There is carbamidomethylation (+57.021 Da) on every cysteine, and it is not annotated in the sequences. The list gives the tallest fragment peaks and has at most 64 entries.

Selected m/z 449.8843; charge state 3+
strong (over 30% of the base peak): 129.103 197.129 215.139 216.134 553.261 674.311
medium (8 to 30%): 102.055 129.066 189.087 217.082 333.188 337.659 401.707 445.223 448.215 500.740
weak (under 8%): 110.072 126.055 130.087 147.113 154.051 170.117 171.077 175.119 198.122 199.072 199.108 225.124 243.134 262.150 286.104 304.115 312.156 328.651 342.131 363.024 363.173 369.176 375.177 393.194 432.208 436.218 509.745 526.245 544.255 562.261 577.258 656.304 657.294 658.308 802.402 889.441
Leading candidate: EISESKPEDASR [99%]
PTMs: none; Calculated monoisotopic mass: 1346.6314 Da; Share of listed intensity explained: 71%; Bond coverage: 10 of 11; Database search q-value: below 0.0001; From protein: Microtubule-associated protein futsch (NEZAVI_LOCUS12962, A0A9P0MW33); Species: Nezara viridula; Observed mass: 1346.631 Da; Order not shown by the fragments: E1-I2
Peak annotations:
102.055: a1+
175.119: y1+
189.087: int. SE-CO
198.122: int. SK-H2O
199.072: int. SE-H2O
215.139: a2+
216.134: int. SK
217.082: int. SE
225.124: b2-H2O+
243.134: b2+
262.150: y2+
286.104: int. SES-H2O
304.115: int. SES
312.156: b3-H2O+
328.651: y6-H2O++
333.188: y3+
337.659: y6++
342.131: int. PED
369.176: y10+++
393.194: y7-NH3++
401.707: y7++
432.208: int. SESK
436.218: y8-H2O++
445.223: y8++
448.215: y4+
500.740: y9-H2O++
509.745: y9++
544.255: y10-H2O++
553.261: y10++
577.258: y5+
656.304: y6-H2O+
674.311: y6+
802.402: y7+
889.441: y8+

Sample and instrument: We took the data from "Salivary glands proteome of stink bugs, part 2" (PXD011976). The sample is from Nezara viridula. Experimental condition: material: salivary glands; sex and stage: mature female; extract: soluble protein extract, trypsin digest. The digesting enzyme was trypsin. Spectra from Q Exactive Plus.